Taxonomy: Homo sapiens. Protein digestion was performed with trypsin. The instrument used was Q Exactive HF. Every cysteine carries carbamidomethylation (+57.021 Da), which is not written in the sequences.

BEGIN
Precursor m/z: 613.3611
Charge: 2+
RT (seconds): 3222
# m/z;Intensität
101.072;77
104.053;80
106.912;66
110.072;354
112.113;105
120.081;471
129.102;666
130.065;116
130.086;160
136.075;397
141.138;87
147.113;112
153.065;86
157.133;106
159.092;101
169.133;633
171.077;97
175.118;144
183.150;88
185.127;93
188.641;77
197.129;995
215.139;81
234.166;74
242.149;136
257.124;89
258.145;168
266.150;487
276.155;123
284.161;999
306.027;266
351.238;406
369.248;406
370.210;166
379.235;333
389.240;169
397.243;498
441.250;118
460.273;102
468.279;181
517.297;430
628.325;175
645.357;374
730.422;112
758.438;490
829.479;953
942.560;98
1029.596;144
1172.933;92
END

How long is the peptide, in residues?
Its length is 11 residues.

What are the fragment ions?
W immonium (159.092) | y1 (175.118) | a2 (185.127) | b3-18 (266.150) | b3 (284.161) | a4 (369.248) | b4-18 (379.235) | b4 (397.243) | b5 (468.279) | b10-18^2+ (517.297) | y6 (758.438) | y7 (829.479) | y8 (942.560)

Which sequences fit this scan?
{"[+42.0106]-AVAIAAARVWR": "firm"}

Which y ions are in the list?
y1, y6, y7 and y8.

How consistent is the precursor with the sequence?
That is an error of -1.2 ppm, since the calculated m/z is 613.3618.

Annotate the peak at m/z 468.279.
m/z 468.279 is due to b5, that is, the first 5 residues (AVAIA), charge 1+.